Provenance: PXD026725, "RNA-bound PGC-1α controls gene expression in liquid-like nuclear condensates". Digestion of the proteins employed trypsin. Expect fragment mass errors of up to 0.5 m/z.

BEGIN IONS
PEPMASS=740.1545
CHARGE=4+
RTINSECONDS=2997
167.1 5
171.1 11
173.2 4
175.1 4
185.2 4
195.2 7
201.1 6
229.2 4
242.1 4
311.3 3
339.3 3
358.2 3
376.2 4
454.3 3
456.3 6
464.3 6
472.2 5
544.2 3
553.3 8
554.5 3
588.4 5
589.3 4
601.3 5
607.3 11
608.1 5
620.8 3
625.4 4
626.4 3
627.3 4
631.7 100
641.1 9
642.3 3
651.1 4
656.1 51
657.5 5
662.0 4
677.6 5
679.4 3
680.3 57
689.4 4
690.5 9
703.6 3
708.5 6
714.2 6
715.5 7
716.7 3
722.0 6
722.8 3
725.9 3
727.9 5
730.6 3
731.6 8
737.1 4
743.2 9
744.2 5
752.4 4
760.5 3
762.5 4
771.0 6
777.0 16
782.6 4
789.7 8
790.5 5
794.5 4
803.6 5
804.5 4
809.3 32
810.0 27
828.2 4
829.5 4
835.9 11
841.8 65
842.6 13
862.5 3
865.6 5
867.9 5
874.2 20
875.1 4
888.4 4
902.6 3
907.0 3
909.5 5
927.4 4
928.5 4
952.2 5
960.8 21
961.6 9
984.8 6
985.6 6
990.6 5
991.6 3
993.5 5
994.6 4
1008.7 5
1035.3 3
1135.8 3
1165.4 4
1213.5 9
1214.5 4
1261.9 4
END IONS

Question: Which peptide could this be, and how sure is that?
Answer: GLAPPPPTSATPSLLSNRPPPPAREPPSR
Estimated confidence: 0.99
Could also be: none in contention

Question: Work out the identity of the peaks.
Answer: 175.1 = y1 | 456.3 = y4 | 909.5 = y8 | 835.9 = y15++ | 690.5 = y19+++ | 743.2 = y21+++ | 777.0 = y22+++ | 1213.5 = y23++ | 809.3 = y23+++ | 841.8 = y24+++ | 874.2 = y25+++ | 171.1 = b2 | 242.1 = b3 | 339.3 = b4 | 731.6 = b8 | 990.6 = b11 | 991.6 = b11 M+1

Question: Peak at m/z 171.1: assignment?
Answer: mz=171.1; ion=b2; description=the first 2 residues (GL), charge 1+

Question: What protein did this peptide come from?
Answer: WAS/WASL-interacting protein family member 2 (Wipf2, Q6PEV3), residues 293 to 321.

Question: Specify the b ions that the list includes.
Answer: b2, b3, b4, b8 and b11.